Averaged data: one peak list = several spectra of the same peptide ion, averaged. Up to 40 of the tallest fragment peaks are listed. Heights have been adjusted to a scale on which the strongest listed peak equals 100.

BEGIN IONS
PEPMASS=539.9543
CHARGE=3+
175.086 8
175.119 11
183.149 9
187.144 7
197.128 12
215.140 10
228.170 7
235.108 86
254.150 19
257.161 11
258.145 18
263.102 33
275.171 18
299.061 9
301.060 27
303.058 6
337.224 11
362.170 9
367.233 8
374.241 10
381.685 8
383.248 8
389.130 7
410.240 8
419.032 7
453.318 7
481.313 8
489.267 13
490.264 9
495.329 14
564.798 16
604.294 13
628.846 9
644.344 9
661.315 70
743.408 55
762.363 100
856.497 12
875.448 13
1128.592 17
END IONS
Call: DFVKPGVITGDDVQK
How sure: confident, 99%
Mods: none
Formula: C72H116N18O24
Calculated monoisotopic mass: 1616.8410 Da
Intensity explained: 82%
Taxon: Escherichia coli
Residues whose order the peaks leave open: D1-F2, P5-G6, Q14-K15
Matched peaks: 275.171 (y2) | 374.241 (y3) | 489.267 (y4) | 604.294 (y5) | 661.315 (y6) | 762.363 (y7) | 381.685 (y7(2+)) | 875.448 (y8) | 1128.592 (y11) | 564.798 (y11(2+)) | 628.846 (y12(2+)) | 263.102 (b2) | 362.170 (b3) | 490.264 (b4) | 644.344 (b6) | 743.408 (b7) | 856.497 (b8) | 257.161 (y2-H2O) | 258.145 (y2-NH3) | 235.108 (a2) | 187.144 (internal-IT-CO) | 197.128 (internal-IT-H2O) | 215.140 (internal-IT) | 228.170 (internal-VK) | 254.150 (internal-PGV) | 367.233 (internal-PGVI) | 389.130 (internal-TGDD)

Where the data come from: Source species: Escherichia coli. For these spectra the fragmentation method was HCD.